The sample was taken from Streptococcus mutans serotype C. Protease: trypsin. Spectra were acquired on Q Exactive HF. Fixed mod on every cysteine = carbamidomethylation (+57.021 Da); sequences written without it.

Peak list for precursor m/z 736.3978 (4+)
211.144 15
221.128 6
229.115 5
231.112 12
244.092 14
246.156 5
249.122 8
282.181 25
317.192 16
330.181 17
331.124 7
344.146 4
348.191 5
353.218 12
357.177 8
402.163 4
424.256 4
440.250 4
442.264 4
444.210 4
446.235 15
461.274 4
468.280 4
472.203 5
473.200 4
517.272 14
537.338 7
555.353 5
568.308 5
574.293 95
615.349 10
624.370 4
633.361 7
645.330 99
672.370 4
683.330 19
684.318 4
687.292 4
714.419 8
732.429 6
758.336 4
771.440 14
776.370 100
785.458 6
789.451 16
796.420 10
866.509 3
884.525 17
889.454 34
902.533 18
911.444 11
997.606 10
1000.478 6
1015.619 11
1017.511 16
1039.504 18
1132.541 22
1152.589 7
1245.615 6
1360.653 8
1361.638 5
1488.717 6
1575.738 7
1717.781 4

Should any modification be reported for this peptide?
No modification to report.

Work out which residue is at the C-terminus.
Arginine [R].

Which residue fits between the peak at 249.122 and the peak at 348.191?
The spacing comes out at 99.069. That corresponds to valine (V), residue mass 99.068.

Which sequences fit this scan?
FTVLTAVGLLPIAASGADLDQLMAGAEAAR
Confidence: near certain

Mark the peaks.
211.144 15 int LP
221.128 6 a2
229.115 5 ?
231.112 12 b2-H2O
244.092 14 int DQ
246.156 5 y2
249.122 8 b2
282.181 25 int PIA
317.192 16 y3
330.181 17 b3-H2O
331.124 7 int SGAD
344.146 4 int DLD
348.191 5 b3
353.218 12 int PIAA
357.177 8 int LDQ
402.163 4 ?
424.256 4 ?
440.250 4 int PIAAS
442.264 4 ?
444.210 4 ?
446.235 15 y4
461.274 4 b4
468.280 4 ?
472.203 5 int DLDQ
473.200 4 ?
517.272 14 y5
537.338 7 ?
555.353 5 ?
568.308 5 ?
574.293 95 y6
615.349 10 b6-H2O
624.370 4 ?
633.361 7 b6
645.330 99 y7
672.370 4 ?
683.330 19 ?
684.318 4 ?
687.292 4 ?
714.419 8 b7-H2O
732.429 6 b7
758.336 4 ?
771.440 14 b8-H2O
776.370 100 y8
785.458 6 ?
789.451 16 b8
796.420 10 ?
866.509 3 ?
884.525 17 b9-H2O
889.454 34 y9
902.533 18 b9
911.444 11 ?
997.606 10 b10-H2O
1000.478 6 y10-NH3
1015.619 11 b10
1017.511 16 y10
1039.504 18 ?
1132.541 22 y11
1152.589 7 ?
1245.615 6 y12
1360.653 8 y13
1361.638 5 ?
1488.717 6 y15
1575.738 7 y16
1717.781 4 ?

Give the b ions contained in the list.
b2, b3, b4, b6, b7, b8, b9 and b10.

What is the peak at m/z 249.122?
The signal at m/z 249.122 corresponds to b2, namely the first 2 residues (FT), charge 1+.

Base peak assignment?
Ion y8 is the peak at m/z 776.370: the last 8 residues (MAGAEAAR), charge 1+.

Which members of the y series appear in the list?
y2, y3, y4, y5, y6, y7, y8, y9, y10, y11, y12, y13, y15 and y16.